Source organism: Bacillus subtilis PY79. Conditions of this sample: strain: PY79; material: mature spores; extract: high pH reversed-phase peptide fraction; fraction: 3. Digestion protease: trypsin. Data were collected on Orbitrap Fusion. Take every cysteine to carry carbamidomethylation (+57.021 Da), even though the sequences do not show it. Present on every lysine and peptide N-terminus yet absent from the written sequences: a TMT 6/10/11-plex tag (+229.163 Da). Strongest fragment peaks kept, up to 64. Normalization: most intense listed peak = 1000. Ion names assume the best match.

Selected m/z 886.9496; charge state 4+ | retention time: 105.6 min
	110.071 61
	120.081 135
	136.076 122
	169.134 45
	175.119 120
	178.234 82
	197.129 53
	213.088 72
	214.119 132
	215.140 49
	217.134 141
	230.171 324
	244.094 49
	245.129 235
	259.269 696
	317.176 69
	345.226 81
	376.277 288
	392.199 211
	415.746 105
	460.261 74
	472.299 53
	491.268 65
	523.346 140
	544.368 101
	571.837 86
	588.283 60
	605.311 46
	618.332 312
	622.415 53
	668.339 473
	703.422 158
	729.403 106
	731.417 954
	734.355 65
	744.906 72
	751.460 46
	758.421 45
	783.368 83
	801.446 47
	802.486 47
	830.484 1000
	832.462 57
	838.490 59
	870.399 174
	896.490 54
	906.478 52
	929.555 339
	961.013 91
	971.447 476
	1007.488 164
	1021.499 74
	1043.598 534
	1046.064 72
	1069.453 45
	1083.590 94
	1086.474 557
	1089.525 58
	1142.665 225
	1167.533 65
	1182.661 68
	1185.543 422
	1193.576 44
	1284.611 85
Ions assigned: immonium F at 120.081; immonium Y at 136.076; int VP-28 at 169.134; y1 at 175.119; int VP at 197.129; int VN at 214.119; int TL at 215.140; int PF-28 at 217.134; tag ion at 230.171; int NE at 244.094; int PF at 245.129; int PFF at 392.199; b2 at 460.261; int VPFF at 491.268; int PFFVN at 605.311; b4 at 618.332; y6 at 668.339; a5 at 703.422; b5 at 731.417; int PFFVNE at 734.355; y7 at 783.368; a6 at 802.486; b6 at 830.484; y8 at 870.399; b7 at 929.555; y9 at 971.447; b8 at 1043.598; b9 at 1142.665; y11-17 at 1167.533; y22-17^2+ at 1193.576
Leading candidate: TETGLVVNVPFFVNEGDTLVVNTSDGSYVSR, probability 90%
Modifications: only the fixed ones; Precursor mass error: -6.9 ppm; Explained intensity: 62%; Source protein: Elongation factor P (efp, P49778); Organism: Bacillus subtilis; Measured neutral mass: 3543.769 Da